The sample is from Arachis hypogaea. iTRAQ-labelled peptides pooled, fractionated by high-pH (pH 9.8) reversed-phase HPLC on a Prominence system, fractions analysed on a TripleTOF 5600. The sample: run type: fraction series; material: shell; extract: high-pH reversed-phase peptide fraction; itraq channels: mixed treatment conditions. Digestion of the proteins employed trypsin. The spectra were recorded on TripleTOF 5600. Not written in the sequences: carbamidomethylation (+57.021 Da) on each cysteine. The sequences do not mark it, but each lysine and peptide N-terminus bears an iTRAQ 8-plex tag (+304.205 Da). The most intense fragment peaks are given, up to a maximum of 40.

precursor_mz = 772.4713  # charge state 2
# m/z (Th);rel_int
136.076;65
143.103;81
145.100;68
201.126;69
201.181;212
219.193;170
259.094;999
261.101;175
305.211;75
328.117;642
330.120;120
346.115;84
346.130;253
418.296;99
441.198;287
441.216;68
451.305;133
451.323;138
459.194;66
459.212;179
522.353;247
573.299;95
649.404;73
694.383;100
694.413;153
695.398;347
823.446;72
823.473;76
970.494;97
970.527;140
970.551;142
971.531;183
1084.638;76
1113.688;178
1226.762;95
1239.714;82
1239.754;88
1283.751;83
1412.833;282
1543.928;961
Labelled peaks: 305.211 -> cleaved tag; 418.296 -> b1; 649.404 -> b9²⁺; 1113.688 -> b7; 1226.762 -> b8; 1412.833 -> b10; 1543.928 -> p
Candidate: LLREPISIADI
Confidence: toss-up
Not ruled out: ILREPISIADI - toss-up
Neutral mass: 1542.928 Da